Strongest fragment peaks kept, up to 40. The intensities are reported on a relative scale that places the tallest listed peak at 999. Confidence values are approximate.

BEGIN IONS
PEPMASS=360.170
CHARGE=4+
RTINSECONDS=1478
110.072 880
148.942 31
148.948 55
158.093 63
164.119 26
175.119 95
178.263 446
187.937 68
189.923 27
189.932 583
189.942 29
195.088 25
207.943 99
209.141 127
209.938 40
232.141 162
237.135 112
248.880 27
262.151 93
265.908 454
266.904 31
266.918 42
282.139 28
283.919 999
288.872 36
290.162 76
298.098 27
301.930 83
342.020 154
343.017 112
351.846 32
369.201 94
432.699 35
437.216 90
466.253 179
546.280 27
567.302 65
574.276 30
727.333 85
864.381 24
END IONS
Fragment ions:
- 175.119: y1
- 232.141: y2
- 369.201: y3
- 466.253: y4
- 567.302: y5
- 727.333: y6
- 432.699: y7(2+)
- 237.135: b2
- 437.216: b4
- 574.276: b5
- 158.093: y1-NH3
- 290.162: b3-H2O
- 209.141: a2
- 546.280: a5
- 110.072: Imm-H
Proposed sequence: HVAEHHC[Carbamidomethyl]TPHGR (prob. 99%)
Modified residues: carbamidomethylation on C7
Backbone bonds with an ion: 9 of 11
From protein: Probable luciferase protein (RHE_PD00319, Q8KIL4)

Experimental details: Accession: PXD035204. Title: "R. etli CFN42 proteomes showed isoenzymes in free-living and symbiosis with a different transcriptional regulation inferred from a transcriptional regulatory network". The sample analysed here came from Rhizobium etli CFN 42. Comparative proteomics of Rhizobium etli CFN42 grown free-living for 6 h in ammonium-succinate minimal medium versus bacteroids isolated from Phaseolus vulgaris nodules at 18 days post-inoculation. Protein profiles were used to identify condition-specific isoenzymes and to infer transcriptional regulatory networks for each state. Experimental condition: strain: CFN42; material: bacteroids from root nodules; setting: symbiosis with Phaseolus vulgaris; time: 18 days post-inoculation. The proteins underwent trypsin digestion. Mass spectrometer: LTQ. Fragmentation method: HCD.